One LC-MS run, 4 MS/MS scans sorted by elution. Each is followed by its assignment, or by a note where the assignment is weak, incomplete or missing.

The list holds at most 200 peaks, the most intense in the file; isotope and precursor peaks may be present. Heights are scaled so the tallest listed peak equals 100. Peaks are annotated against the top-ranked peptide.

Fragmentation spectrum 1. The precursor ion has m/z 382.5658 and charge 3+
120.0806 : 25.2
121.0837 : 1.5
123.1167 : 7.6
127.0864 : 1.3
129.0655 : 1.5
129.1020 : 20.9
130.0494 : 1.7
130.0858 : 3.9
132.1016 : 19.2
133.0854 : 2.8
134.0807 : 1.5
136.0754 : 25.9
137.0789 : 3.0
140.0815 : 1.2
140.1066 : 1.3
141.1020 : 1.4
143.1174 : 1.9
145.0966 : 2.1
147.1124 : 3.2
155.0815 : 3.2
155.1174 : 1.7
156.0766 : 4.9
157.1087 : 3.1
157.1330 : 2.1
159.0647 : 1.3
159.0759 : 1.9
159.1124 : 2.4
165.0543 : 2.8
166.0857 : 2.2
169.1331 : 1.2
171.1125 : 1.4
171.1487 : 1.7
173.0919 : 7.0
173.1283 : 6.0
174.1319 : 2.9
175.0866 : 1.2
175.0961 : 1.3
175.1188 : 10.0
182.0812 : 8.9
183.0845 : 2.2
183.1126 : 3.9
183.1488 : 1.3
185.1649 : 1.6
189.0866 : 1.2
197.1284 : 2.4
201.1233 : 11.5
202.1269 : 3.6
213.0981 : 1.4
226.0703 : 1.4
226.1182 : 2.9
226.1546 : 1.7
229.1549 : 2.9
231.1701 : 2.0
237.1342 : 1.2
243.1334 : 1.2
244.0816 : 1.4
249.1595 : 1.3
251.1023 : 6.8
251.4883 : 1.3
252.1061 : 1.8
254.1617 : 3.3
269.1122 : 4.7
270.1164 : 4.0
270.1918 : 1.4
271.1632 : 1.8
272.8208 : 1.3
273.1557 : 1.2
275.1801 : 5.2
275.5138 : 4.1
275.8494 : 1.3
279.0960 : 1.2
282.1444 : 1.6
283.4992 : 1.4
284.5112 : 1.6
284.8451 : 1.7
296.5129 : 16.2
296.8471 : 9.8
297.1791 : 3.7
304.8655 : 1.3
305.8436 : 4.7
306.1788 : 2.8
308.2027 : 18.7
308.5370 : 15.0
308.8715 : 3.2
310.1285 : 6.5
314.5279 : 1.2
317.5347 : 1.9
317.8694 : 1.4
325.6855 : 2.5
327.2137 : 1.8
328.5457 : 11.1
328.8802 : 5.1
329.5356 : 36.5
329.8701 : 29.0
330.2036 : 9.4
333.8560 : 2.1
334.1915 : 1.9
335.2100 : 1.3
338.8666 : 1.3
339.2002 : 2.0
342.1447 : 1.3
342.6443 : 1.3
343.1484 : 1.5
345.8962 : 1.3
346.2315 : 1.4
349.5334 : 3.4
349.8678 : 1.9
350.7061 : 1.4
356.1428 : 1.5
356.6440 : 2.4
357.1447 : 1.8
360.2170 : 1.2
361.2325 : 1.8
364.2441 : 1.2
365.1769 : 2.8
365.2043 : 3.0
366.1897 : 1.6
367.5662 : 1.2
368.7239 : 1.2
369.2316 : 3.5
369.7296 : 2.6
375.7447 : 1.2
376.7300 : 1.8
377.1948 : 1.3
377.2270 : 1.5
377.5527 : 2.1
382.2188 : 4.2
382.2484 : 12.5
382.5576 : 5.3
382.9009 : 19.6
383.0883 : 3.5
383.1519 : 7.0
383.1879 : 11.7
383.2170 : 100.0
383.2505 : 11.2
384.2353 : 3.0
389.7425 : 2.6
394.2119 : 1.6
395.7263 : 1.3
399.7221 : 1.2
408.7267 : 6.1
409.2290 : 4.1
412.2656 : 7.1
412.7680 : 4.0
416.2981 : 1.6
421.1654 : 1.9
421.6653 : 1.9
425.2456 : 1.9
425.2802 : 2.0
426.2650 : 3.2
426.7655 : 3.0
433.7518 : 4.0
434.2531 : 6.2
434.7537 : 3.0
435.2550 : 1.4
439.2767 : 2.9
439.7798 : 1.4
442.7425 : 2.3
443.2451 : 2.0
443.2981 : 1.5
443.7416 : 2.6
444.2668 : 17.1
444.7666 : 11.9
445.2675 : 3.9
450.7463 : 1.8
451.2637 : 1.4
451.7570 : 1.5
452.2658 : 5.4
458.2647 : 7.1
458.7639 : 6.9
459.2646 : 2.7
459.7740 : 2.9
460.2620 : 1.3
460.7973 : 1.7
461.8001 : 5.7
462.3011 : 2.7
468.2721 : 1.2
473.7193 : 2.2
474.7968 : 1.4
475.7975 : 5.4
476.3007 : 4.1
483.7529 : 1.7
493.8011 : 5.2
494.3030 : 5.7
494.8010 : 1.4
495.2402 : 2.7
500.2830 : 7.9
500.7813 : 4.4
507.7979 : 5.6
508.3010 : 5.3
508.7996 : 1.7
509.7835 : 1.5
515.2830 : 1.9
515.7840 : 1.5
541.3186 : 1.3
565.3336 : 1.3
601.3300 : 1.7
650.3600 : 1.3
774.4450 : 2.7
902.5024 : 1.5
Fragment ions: 132.1016 y1 +L | 231.1701 y2 +V | 270.1918 b2 +RL | 541.3186 b4 +RD | 271.1632 b4++ | 335.2100 b5++ +K | 408.7267 b6++ +M(ox) | 458.2647 b7++ +V | 507.7979 b8++ +V | 459.2646 y4-H2O | 127.0864 b2-NH3++ | 399.7221 b6-H2O++ | 361.2325 parent-CH4SO+++ | 409.2290 b6++ 13C | 458.7639 b7++ 13C | 508.3010 b8++ 13C | 508.7996 b8++ 13C2
Sequence: RLRDKM(ox)VVL
Estimated confidence: 70%

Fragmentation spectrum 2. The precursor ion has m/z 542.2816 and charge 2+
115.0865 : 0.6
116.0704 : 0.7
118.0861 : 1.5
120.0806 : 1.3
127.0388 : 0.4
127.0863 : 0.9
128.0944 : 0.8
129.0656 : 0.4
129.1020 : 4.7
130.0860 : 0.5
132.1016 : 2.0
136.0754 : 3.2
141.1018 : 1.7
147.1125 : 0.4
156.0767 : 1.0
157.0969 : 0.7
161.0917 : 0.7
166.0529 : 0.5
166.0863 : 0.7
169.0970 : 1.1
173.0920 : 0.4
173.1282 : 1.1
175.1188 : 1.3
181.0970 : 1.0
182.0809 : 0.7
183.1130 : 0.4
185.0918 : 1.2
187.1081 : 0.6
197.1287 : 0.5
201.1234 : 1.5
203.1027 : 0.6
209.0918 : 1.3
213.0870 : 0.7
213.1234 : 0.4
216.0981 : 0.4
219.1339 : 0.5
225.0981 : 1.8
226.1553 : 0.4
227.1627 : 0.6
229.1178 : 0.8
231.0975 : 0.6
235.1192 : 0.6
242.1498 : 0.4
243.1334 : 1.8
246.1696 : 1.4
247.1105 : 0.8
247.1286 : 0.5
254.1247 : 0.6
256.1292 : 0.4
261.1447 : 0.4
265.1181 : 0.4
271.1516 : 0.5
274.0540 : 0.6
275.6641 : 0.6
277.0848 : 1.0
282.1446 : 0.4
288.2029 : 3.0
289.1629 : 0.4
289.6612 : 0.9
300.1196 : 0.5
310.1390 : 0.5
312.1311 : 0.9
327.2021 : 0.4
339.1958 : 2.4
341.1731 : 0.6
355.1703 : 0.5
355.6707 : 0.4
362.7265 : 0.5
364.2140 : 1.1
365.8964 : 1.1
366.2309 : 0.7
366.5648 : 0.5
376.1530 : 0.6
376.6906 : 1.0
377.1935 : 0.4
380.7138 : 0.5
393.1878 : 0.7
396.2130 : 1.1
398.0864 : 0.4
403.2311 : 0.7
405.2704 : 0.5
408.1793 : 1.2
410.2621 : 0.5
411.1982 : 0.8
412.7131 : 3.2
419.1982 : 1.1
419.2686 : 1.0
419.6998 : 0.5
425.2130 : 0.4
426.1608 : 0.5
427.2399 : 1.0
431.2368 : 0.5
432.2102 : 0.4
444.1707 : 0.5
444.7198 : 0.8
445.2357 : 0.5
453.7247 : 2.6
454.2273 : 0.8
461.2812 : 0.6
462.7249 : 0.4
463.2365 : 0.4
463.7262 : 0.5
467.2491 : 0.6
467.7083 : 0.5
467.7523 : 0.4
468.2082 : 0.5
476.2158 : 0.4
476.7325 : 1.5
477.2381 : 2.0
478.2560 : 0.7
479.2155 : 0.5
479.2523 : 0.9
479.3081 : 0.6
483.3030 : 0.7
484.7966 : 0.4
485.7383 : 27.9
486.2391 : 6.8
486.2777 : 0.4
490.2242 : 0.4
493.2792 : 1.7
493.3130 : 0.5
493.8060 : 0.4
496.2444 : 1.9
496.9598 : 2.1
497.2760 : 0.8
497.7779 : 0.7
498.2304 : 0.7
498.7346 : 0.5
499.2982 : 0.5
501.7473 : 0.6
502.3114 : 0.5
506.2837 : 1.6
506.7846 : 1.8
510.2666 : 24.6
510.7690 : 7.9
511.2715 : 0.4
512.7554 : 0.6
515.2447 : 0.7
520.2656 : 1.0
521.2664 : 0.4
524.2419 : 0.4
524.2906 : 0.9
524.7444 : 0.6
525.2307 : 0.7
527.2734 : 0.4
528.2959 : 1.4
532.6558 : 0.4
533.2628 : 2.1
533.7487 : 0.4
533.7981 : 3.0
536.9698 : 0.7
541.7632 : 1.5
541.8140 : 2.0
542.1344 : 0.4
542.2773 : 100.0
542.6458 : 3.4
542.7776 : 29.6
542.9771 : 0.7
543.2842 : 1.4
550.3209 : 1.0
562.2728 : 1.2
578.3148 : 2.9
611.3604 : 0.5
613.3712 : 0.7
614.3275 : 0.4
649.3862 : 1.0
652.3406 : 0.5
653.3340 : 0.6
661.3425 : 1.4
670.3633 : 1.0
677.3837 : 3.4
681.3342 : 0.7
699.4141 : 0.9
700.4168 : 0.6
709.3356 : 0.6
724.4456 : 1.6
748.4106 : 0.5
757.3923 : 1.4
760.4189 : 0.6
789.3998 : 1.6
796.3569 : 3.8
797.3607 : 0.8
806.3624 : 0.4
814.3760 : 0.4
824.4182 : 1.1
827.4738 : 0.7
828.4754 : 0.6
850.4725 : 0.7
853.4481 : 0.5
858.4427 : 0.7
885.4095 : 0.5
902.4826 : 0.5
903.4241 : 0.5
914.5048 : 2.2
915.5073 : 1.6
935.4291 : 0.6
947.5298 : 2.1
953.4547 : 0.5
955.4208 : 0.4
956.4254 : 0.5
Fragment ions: 132.1016 y1 +L | 288.2029 y2 +R | 403.2311 y3 +D | 209.0918 b2 +(pyro)-QP | 310.1390 b3 +T | 525.2307 b5 +SQ | 681.3342 b6 +R | 341.1731 b6++ | 796.3569 b7 +D | 476.7325 b8++ +R | 670.3633 y5-NH3 | 757.3923 y6-NH3 | 858.4427 y7-NH3 | 478.2560 y8-NH3++ | 935.4291 b8-NH3 | 181.0970 a2 | 282.1446 a3 | 653.3340 a6 | 542.2773 parent++ | 542.7776 parent++ 13C | 543.2842 parent++ 13C2 | 797.3607 b7 13C
Sequence: (pyro)-QPTSQRDRL
Estimated confidence: 70%

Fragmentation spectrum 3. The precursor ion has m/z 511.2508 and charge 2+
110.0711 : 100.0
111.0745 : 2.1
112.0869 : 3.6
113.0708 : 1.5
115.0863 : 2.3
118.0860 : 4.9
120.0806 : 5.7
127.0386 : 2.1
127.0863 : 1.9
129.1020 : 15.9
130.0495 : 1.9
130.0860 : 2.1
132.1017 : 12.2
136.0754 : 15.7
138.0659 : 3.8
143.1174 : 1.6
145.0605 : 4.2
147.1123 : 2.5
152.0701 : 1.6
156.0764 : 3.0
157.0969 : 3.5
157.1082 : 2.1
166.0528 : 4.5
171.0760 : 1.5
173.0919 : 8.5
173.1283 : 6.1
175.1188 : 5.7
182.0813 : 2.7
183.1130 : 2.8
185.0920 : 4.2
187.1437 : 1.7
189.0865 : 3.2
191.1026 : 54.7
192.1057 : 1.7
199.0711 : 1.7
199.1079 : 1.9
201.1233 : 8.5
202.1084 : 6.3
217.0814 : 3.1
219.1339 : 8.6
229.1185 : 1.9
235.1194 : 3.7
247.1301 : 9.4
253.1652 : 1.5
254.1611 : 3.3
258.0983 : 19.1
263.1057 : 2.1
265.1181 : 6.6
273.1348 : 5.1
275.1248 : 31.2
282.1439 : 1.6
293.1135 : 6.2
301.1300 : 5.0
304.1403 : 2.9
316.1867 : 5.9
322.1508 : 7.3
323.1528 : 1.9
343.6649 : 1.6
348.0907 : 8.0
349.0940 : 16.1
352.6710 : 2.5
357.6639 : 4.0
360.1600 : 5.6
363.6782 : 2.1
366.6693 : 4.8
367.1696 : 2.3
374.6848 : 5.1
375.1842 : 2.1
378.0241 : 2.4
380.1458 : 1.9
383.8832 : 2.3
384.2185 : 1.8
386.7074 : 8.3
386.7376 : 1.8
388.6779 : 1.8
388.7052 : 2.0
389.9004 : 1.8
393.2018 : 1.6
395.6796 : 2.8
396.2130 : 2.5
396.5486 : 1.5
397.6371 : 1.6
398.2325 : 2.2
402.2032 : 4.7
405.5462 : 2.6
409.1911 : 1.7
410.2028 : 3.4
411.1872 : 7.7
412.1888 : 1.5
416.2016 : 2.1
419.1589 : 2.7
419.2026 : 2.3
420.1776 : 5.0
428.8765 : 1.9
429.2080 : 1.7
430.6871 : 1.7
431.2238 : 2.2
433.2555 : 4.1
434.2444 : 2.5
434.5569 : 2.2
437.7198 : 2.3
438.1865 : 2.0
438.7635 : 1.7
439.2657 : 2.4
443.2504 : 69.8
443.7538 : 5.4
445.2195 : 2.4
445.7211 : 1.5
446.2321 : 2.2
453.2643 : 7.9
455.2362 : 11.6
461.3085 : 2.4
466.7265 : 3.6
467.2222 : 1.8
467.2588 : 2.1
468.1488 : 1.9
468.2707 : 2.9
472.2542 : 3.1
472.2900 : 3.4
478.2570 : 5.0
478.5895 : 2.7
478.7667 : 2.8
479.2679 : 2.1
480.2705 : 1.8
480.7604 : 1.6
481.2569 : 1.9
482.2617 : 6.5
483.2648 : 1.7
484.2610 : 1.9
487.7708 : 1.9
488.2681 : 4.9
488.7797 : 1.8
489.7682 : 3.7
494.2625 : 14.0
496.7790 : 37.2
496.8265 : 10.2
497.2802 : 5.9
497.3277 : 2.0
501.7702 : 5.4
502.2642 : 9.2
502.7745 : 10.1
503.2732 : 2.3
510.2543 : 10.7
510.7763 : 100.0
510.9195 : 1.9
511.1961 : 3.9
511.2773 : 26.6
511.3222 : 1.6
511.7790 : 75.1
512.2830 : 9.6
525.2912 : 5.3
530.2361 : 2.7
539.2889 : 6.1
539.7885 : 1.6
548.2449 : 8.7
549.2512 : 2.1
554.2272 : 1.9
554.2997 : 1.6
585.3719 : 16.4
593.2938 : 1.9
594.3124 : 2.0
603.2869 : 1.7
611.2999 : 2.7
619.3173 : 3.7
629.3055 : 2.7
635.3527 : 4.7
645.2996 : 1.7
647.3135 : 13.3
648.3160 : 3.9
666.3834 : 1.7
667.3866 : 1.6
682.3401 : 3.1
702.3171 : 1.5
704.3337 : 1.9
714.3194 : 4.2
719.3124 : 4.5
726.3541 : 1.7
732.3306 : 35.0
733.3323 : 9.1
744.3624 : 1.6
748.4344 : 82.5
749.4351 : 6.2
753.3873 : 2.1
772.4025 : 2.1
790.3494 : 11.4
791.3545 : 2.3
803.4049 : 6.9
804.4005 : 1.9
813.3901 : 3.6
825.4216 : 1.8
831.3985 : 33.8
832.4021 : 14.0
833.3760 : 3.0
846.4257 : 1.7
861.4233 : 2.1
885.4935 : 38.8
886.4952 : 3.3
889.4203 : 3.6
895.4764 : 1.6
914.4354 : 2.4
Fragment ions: 191.1026 y2 +TA | 185.0920 b2 +SP | 322.1508 b3 +H | 419.2026 b4 +P | 603.2869 b6 +PS | 732.3306 b7 +E | 366.6693 b7++ | 831.3985 b8 +V | 416.2016 b8++ | 466.7265 b9++ +T | 173.0919 y2-H2O | 682.3401 y7-H2O | 410.2028 y8-H2O++ | 304.1403 b3-H2O | 714.3194 b7-H2O | 357.6639 b7-H2O++ | 813.3901 b8-H2O | 914.4354 b9-H2O | 157.0969 a2 | 704.3337 a7 | 803.4049 a8 | 282.1439 internal PPS | 411.1872 internal PPSE | 510.2543 internal PPSEV | 611.2999 internal PPSEVT | 645.2996 internal PHPPSE | 110.0711 H immonium | 111.0745 H immonium 13C | 192.1057 y2 13C | 323.1528 b3 13C | 367.1696 b7++ 13C | 412.1888 internal PPSE 13C | 733.3323 b7 13C | 832.4021 b8 13C
Sequence: SPHPPSEVTA
Estimated confidence: 80%

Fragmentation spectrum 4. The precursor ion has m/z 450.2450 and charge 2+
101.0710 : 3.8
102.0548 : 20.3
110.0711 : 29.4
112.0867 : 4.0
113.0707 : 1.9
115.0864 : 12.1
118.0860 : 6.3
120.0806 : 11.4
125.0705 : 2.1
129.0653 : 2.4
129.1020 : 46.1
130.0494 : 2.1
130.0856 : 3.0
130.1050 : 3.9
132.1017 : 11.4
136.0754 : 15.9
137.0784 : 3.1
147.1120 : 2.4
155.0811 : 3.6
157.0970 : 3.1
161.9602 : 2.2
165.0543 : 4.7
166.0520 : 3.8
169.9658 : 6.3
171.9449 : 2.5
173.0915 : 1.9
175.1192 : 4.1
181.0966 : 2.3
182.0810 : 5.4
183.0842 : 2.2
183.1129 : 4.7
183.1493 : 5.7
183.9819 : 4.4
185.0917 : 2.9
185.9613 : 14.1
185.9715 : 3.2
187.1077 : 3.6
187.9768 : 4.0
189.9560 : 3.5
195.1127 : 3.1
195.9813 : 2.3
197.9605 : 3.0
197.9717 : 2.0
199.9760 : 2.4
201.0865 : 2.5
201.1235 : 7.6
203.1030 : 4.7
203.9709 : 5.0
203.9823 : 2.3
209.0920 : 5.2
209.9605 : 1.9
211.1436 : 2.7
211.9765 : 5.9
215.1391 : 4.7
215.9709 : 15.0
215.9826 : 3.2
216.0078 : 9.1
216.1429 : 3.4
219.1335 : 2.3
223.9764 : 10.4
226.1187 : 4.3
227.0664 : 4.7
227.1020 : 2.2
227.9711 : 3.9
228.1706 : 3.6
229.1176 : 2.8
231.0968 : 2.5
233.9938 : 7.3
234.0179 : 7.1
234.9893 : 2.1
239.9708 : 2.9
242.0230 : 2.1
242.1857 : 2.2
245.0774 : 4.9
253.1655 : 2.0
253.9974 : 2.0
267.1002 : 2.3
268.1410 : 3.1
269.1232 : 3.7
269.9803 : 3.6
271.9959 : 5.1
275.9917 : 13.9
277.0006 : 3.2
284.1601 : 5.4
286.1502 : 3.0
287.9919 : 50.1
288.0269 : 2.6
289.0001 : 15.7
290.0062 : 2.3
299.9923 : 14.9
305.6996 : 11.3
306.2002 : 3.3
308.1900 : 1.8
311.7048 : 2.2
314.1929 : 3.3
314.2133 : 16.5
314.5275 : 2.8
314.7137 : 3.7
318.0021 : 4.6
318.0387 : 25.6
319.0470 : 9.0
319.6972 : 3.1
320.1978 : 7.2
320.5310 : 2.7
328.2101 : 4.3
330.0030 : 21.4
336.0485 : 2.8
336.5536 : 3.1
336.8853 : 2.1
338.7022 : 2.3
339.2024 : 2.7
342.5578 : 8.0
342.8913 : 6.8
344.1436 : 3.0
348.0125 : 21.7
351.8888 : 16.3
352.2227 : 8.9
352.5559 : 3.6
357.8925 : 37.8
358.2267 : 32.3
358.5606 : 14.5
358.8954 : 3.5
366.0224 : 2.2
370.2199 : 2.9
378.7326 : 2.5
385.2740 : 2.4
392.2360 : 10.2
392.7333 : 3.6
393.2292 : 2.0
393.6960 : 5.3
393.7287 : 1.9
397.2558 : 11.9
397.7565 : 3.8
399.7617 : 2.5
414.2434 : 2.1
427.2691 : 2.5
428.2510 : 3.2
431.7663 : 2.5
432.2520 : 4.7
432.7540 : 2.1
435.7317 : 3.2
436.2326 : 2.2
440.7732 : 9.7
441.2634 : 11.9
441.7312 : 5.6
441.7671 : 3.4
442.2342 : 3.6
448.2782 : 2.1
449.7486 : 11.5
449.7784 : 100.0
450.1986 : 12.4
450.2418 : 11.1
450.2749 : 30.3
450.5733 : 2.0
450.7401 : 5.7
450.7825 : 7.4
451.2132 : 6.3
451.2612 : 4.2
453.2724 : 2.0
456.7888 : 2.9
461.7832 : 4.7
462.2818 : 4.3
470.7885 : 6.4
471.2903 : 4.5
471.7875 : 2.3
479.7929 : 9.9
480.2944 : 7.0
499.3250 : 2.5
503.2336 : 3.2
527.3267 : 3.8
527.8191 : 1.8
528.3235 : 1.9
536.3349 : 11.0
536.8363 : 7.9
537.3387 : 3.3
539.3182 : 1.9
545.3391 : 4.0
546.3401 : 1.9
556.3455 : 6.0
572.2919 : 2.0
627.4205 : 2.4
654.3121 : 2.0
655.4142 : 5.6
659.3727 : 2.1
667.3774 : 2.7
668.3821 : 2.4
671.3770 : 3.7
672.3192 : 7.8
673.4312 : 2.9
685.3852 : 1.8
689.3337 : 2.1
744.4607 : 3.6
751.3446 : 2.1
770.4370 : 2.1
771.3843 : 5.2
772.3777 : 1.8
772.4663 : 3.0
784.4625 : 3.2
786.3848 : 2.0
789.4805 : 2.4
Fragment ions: 118.0860 y1 +V | 215.1391 y2 +P | 428.2510 y4 +NV | 556.3455 y5 +K | 655.4142 y6 +V | 328.2101 y6++ | 770.4370 y7 +D | 245.0774 b2 +ED | 344.1436 b3 +V | 539.3182 y5-NH3 | 319.6972 y6-NH3++ | 227.0664 b2-H2O | 102.0548 a1 | 441.7312 parent-NH3++ | 450.2418 parent++ | 442.2342 parent-NH3++ 13C | 450.7401 parent++ 13C
Sequence: EDVKNVPV
Estimated confidence: 65%

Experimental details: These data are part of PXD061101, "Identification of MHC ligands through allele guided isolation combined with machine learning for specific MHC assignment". Sample species: Homo sapiens. Recorded for this sample: strain: LP-1; material: cell line MHC class I immunopeptides; extract: 20% acetonitrile C18 elution. Proteolytic digestion was not part of the sample preparation. The instrument in this experiment was Q Exactive; ions were fragmented by HCD.